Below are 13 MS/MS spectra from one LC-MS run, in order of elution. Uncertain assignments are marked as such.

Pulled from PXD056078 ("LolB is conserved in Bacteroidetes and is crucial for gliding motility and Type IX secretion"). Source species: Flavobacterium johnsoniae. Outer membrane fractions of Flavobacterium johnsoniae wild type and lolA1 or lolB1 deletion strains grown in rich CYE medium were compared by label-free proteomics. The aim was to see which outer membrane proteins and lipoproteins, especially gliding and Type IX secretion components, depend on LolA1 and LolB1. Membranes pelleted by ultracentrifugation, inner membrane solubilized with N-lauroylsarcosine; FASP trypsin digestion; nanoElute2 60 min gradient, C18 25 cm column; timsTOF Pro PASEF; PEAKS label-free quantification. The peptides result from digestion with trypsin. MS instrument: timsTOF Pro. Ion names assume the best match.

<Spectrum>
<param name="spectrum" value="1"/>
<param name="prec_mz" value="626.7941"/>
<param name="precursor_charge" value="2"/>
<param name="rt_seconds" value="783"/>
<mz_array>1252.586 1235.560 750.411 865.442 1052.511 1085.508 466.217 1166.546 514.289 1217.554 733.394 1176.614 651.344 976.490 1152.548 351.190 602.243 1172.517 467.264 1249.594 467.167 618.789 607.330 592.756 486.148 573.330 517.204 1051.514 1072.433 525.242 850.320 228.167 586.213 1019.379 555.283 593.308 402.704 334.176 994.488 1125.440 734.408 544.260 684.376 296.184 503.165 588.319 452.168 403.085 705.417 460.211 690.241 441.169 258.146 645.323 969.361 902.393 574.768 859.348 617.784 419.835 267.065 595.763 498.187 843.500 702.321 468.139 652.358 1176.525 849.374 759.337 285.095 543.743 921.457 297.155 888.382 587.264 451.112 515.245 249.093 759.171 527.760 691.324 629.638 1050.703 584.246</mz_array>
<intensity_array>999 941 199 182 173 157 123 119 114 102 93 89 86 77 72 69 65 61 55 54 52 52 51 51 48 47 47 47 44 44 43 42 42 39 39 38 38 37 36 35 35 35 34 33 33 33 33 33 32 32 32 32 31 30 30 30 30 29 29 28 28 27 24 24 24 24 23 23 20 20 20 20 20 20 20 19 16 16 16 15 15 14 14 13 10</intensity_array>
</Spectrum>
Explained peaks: precursor at 1252.586, y6 at 750.411, y7 at 865.442, y6-NH3 at 733.394, y5 at 651.344, y8-H2O at 976.490, b6 at 602.243, b5-NH3 at 486.148, y9 at 1051.514, y3-NH3 at 334.176, y8 at 994.488, b5 at 503.165, b8 at 902.393, y10-NH3^2 at 574.768, precursor-H2O^2 at 617.784
Putative peptide: SNGEDVK[Carbamidomethyl]DGFK
Estimated probability: 0.70
Also possible: nothing close
Precursor neutral mass: 1251.574 Da

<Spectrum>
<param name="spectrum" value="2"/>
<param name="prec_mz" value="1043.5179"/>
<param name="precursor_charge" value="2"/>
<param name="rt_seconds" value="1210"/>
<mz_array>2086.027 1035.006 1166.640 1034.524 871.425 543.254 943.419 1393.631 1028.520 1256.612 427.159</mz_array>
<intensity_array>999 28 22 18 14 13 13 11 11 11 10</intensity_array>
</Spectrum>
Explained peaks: precursor at 2086.027, precursor-NH3^2 at 1035.006, precursor-H2O^2 at 1034.524, b11 at 871.425, b7 at 543.254, b6-NH3 at 427.159
Putative peptide: AGNSGGVATGVSK[Carbamidomethyl]LGGPDNGGTR
Estimated probability: 0.30
Also possible: nothing close
Precursor neutral mass: 2085.021 Da

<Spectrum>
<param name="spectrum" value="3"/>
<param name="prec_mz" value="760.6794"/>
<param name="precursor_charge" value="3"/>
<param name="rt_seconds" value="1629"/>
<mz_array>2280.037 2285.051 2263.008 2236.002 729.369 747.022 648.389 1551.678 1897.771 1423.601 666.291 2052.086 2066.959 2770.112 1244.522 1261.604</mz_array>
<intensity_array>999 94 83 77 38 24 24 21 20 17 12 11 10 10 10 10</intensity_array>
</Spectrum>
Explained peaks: precursor at 2280.037, y8 at 729.369, b6 at 648.389, b14 at 1551.678, y18 at 1897.771, b13 at 1423.601, y19^3 at 666.291
Putative peptide: GLIVHQGTDDFTTQPTGNAGGR + a calcium ion in place of two protons (+37.947 Da) (site open)
Estimated probability: 0.40
Also possible: nothing close
Precursor neutral mass: 2279.016 Da

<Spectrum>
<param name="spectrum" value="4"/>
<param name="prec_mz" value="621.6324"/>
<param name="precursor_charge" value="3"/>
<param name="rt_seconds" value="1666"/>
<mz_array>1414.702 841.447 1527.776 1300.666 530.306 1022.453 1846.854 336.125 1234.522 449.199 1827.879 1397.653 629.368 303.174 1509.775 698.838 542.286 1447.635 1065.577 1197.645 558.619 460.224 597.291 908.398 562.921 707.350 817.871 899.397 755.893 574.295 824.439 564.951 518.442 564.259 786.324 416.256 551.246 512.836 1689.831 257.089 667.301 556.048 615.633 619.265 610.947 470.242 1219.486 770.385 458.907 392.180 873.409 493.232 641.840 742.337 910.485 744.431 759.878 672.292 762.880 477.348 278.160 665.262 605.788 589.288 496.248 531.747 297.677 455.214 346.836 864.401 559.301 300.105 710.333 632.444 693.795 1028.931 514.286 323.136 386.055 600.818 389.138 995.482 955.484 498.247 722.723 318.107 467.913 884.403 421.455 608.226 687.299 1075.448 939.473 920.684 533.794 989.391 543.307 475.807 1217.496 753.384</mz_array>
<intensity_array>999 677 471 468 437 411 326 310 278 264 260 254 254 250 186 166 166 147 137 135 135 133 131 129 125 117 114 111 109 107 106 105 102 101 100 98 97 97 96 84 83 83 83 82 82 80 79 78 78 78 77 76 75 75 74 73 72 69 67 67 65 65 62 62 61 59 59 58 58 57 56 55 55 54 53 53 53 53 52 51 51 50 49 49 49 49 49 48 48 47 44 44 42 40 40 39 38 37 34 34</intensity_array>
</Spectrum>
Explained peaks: y13 at 1414.702, y8 at 841.447, y14 at 1527.776, y5 at 530.306, b9 at 1022.453, b3 at 336.125, b11 at 1234.522, b4 at 449.199, y13-NH3 at 1397.653, y6 at 629.368, y3 at 303.174, y14-H2O at 1509.775, y13-H2O^2 at 698.838, b13 at 1447.635, y10-H2O at 1065.577, b8 at 908.398, y14-NH3^2 at 755.893, y8-NH3 at 824.439, y4 at 416.256, b10-H2O^2 at 551.246, b12^2 at 667.301, precursor-H2O^3 at 615.633, internal-DYL at 392.180, internal-YLDT at 493.232, y9 at 955.484, b3-H2O at 318.107, y10-NH3^2 at 533.794, b11-NH3 at 1217.496
Putative peptide: GDYLDTN[Deamidated]KNPDVNLGAR
Estimated probability: 0.75
Also possible: nothing close
Precursor neutral mass: 1861.875 Da

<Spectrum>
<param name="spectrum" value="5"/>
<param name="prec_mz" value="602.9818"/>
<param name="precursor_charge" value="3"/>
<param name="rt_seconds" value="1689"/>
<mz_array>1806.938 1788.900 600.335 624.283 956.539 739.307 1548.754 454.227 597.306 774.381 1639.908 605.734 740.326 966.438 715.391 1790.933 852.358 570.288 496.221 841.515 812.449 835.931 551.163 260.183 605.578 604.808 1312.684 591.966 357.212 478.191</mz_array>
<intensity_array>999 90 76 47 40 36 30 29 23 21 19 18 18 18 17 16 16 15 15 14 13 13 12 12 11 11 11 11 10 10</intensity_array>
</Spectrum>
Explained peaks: precursor at 1806.938, y5 at 600.335, b6 at 624.283, y8 at 956.539, precursor-NH3^3 at 597.306, b14^2 at 774.381, b9 at 966.438, b5 at 496.221, y7 at 841.515, y6^2 at 357.212
Putative peptide: HN[Deamidated]GSVQNIDKIPQDLK
Estimated probability: 0.80
Also possible: nothing close
Precursor neutral mass: 1805.924 Da

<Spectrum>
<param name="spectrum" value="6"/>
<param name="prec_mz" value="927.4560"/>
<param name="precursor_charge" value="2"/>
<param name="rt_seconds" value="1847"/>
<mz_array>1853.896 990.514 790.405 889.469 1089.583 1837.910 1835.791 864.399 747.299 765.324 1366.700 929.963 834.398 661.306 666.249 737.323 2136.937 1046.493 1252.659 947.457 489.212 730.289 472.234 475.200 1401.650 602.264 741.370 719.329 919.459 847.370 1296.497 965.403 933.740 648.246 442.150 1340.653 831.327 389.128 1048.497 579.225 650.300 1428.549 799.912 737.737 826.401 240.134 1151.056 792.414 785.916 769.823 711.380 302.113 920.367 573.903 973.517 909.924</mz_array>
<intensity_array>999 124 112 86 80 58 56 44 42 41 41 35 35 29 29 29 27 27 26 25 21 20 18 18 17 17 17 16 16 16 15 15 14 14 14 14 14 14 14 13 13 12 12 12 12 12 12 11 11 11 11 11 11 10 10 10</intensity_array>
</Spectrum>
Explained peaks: precursor at 1853.896, y9 at 990.514, y7 at 790.405, y8 at 889.469, y10 at 1089.583, b7 at 864.399, b6-H2O at 747.299, b6 at 765.324, y12 at 1366.700, y14^2 at 834.398, a6 at 737.323, b9-H2O at 1046.493, y11 at 1252.659, b5 at 602.264, y13^2 at 741.370, b7-NH3 at 847.370, internal-WDNY at 579.225
Putative peptide: VSWDNYVTVSNADAK[Carbamidomethyl]K
Estimated probability: 0.70
Also possible: nothing close
Precursor neutral mass: 1852.897 Da

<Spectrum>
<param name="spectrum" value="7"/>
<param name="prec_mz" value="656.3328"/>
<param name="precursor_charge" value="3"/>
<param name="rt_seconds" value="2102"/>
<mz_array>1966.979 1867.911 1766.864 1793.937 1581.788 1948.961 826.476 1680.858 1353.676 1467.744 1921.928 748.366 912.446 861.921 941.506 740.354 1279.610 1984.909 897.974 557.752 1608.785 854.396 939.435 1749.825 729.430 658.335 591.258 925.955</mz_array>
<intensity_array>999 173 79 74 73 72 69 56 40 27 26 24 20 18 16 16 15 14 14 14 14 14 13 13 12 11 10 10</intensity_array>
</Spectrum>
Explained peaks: precursor at 1966.979, y19 at 1867.911, y18 at 1766.864, y8 at 826.476, y15^2 at 748.366, y16 at 1608.785, y18-NH3 at 1749.825, y7 at 729.430, y19-NH3^2 at 925.955
Putative peptide: VTGTITDGTGSLPGANVQIK with a potassium ion in place of a proton (+37.956 Da) (unlocalised)
Estimated probability: 0.40
Also possible: nothing close
Precursor neutral mass: 1965.977 Da

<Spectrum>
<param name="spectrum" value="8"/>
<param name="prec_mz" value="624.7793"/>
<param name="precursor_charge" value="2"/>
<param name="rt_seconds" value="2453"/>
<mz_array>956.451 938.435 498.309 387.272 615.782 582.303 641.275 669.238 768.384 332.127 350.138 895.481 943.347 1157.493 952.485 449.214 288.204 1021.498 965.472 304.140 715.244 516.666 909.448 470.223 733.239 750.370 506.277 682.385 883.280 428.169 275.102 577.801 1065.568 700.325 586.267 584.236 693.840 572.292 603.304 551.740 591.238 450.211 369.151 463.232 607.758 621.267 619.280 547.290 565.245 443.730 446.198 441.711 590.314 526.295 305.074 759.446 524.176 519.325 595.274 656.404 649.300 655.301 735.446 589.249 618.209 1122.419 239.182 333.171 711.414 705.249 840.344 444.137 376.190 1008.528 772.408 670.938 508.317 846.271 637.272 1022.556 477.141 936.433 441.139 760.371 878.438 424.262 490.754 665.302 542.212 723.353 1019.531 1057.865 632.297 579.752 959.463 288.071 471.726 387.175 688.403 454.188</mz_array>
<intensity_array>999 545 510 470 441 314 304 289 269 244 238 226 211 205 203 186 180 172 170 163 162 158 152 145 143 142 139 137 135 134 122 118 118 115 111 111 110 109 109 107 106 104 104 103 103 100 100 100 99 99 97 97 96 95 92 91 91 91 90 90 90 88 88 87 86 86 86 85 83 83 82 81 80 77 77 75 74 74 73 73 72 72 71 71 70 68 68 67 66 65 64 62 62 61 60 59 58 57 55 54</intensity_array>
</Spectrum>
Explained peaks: y8 at 956.451, y8-H2O at 938.435, y4-H2O at 498.309, y3 at 387.272, precursor-H2O^2 at 615.782, y6 at 768.384, b3-H2O at 332.127, b3 at 350.138, b8-H2O at 943.347, y2 at 288.204, b6-H2O at 715.244, b6 at 733.239, y6-H2O at 750.370, b2-H2O at 275.102, y9-NH3^2 at 551.740, y7^2 at 450.211, y5 at 655.301, a6 at 705.249, internal-GMID[Cation:Al] at 441.139
Putative peptide: EYGMIDEVLR, carrying an aluminium ion in place of three protons (+23.958 Da) at an undetermined site
Estimated probability: 0.90
Also possible: nothing close
Organism: Flavobacterium johnsoniae
Precursor neutral mass: 1247.544 Da

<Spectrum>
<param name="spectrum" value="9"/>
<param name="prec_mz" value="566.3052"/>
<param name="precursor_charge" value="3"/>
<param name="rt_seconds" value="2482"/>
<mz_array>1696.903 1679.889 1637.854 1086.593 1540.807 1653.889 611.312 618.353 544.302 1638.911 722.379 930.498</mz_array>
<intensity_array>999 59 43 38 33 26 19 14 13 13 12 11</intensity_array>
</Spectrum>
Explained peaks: none
Putative peptide: unidentified
Precursor neutral mass: 1695.894 Da

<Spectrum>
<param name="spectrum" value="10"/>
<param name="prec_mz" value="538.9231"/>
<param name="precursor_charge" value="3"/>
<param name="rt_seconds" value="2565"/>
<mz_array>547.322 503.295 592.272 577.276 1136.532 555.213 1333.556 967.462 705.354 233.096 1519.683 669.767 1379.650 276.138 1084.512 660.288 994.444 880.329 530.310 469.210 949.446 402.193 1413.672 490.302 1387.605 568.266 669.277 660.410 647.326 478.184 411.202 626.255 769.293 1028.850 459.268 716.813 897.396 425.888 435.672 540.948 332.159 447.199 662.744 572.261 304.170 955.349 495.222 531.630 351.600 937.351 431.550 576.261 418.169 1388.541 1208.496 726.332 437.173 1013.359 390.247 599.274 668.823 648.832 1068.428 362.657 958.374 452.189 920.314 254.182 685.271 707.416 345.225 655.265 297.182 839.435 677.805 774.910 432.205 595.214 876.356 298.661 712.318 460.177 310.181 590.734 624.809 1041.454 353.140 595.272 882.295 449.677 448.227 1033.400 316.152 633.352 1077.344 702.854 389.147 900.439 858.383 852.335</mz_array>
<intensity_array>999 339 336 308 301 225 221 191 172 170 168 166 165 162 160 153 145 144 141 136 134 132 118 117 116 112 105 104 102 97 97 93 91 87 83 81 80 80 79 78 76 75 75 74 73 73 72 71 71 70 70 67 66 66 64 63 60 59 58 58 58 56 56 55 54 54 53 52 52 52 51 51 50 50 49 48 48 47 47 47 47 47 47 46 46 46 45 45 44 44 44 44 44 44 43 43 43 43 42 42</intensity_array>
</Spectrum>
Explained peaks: y5 at 547.322, b7-H2O at 880.329, y4 at 490.302, y6 at 660.410, b6 at 769.293, b8 at 955.349, b8-H2O at 937.351, b11-H2O at 1208.496, b9 at 1068.428
Putative peptide: EMIWQGEGLGTLTR, carrying an aluminium ion in place of three protons (+23.958 Da) at an undetermined site
Estimated probability: 0.20
Also possible: EMIWQGEGIGTLTR + an aluminium ion in place of three protons (+23.958 Da) (site open), probability 0.20
Precursor neutral mass: 1613.747 Da

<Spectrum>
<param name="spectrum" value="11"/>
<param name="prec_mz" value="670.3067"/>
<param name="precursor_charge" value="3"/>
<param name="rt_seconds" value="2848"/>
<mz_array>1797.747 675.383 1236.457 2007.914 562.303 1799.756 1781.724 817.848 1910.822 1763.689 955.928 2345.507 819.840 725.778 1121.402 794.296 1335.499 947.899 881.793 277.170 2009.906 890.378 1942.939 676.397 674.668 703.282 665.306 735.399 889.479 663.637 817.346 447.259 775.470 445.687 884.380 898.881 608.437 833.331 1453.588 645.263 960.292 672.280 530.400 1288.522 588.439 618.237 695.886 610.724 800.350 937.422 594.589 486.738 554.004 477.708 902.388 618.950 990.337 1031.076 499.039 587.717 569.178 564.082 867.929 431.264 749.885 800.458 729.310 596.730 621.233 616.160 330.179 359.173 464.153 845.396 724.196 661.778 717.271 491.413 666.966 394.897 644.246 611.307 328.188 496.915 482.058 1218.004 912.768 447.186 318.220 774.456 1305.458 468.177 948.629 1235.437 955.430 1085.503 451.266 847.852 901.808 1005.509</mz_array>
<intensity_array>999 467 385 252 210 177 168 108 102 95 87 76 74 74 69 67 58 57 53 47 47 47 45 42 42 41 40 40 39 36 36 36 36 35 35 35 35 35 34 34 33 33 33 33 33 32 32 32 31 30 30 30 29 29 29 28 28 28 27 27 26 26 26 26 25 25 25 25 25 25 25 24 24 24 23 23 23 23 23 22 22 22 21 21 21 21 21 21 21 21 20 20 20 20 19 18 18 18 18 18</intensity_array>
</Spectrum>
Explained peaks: y6 at 675.383, y5 at 562.303, b15 at 1763.689, y8 at 889.479, y14^2 at 817.346, b4 at 447.259, y15^2 at 898.881, y4 at 431.264, y7 at 774.456, b10 at 1235.437, y16^2 at 955.430
Putative peptide: VIYAIYNDDDVLMNAVK plus an iron(III) ion in place of three protons (+52.911 Da), site not determined
Estimated probability: 0.90
Also possible: nothing close
Organism: Flavobacterium johnsoniae
Precursor neutral mass: 2007.898 Da

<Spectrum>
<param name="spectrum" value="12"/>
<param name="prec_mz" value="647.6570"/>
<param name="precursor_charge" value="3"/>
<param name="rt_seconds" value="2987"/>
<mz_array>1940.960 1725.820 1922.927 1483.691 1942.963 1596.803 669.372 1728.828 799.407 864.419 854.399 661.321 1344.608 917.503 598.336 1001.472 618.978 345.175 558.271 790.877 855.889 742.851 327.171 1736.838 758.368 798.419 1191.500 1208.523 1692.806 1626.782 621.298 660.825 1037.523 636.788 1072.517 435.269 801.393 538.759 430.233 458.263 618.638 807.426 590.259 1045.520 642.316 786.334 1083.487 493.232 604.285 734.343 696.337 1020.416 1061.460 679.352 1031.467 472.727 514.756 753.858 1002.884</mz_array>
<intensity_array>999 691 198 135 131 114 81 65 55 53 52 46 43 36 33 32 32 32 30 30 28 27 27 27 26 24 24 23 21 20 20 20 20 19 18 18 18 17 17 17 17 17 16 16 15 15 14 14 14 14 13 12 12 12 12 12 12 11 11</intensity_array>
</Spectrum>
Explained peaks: none
Putative peptide: no confident match
Precursor neutral mass: 1939.949 Da

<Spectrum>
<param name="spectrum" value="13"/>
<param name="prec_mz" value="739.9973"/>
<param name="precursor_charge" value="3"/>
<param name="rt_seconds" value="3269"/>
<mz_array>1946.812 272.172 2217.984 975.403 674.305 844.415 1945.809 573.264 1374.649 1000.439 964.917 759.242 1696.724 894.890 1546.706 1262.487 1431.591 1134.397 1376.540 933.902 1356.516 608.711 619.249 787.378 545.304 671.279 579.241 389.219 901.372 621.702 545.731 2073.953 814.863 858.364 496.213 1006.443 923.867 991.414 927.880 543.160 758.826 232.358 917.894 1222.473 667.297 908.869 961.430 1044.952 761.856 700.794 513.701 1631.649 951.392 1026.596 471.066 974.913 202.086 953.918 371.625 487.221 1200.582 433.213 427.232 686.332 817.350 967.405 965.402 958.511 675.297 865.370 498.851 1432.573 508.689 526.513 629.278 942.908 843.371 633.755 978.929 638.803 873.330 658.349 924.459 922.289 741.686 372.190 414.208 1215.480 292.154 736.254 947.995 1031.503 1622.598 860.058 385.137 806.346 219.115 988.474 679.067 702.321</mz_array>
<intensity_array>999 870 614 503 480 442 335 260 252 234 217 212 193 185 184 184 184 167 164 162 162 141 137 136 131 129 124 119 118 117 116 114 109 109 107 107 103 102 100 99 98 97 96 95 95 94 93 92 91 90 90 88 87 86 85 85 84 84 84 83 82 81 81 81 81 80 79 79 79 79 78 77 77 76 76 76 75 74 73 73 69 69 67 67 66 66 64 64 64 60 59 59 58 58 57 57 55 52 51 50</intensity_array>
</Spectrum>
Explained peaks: none
Putative peptide: no reliable match
Precursor neutral mass: 2216.970 Da